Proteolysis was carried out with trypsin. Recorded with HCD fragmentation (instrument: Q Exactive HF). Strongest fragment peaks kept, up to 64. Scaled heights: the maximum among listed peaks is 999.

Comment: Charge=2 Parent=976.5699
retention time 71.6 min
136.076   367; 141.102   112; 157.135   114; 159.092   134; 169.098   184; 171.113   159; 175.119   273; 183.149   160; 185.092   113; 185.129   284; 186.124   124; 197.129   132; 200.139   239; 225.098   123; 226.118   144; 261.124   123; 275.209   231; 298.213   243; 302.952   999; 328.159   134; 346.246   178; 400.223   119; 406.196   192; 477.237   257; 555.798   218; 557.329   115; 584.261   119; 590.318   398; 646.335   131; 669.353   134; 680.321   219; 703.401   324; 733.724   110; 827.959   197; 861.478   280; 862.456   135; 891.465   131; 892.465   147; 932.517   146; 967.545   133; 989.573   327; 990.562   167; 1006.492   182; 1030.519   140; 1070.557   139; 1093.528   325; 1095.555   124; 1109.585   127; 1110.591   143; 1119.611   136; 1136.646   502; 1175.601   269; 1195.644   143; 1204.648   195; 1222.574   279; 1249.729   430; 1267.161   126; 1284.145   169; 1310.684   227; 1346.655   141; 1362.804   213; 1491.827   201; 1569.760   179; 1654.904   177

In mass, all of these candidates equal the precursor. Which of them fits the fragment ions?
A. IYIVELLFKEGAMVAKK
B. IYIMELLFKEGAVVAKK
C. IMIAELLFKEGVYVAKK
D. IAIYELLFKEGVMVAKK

It's D: IAIYELLFKEGVMVAKK. Matches (b and y ions) = 2 for A, 3 for B, 2 for C and 13 for D.

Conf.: confident, 99%
Fragment assignments: immonium Y (136.076) | a2 (157.135) | b2 (185.129) | y2 (275.209) | b3 (298.213) | y3 (346.246) | int IYE (406.196) | b5 (590.318) | b6 (703.401) | y14^2 (827.959) | y8 (861.478) | parent-18^2 (967.545) | y9 (989.573) | y10-17 (1119.611) | y10 (1136.646) | y11 (1249.729) | y12 (1362.804) | y14 (1654.904)